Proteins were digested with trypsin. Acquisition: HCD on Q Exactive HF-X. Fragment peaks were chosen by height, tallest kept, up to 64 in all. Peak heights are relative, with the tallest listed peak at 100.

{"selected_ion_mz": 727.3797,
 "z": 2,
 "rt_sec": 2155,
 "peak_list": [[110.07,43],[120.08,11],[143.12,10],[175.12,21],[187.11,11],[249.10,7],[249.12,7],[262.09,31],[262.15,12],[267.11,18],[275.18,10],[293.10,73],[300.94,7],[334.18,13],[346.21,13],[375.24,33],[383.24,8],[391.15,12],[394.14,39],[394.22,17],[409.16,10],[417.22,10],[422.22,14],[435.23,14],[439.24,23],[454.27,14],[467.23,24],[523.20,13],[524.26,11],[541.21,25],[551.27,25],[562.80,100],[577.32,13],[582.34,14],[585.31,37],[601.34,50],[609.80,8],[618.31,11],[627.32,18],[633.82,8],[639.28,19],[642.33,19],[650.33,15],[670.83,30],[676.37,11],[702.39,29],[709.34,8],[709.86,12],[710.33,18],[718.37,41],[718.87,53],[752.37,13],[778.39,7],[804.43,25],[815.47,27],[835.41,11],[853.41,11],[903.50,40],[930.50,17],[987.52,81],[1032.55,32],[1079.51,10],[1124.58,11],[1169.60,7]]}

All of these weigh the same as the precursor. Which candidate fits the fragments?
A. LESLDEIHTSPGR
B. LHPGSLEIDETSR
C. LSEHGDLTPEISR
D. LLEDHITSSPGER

LSEHGDLTPEISR, candidate C. Per candidate, the matched b and y ions number 4 for A, 3 for B, 17 for C and 2 for D.

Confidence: secure, 99%
Matched peaks: 175.12 [y1] | 262.15 [y2] | 375.24 [y3] | 601.34 [y5] | 702.39 [y6] | 815.47 [y7] | 930.50 [y8] | 987.52 [y9] | 1124.58 [y10] | 562.80 [y10(2+)] | 627.32 [y11(2+)] | 670.83 [y12(2+)] | 467.23 [b4] | 524.26 [b5] | 639.28 [b6] | 752.37 [b7] | 853.41 [b8] | 1079.51 [b10] | 618.31 [y11-H2O(2+)] | 835.41 [b8-H2O] | 439.24 [a4] | 718.37 [precursor-H2O(2+)] | 267.11 [int(EH)] | 110.07 [imm H] | 718.87 [precursor-H2O(2+) isotope]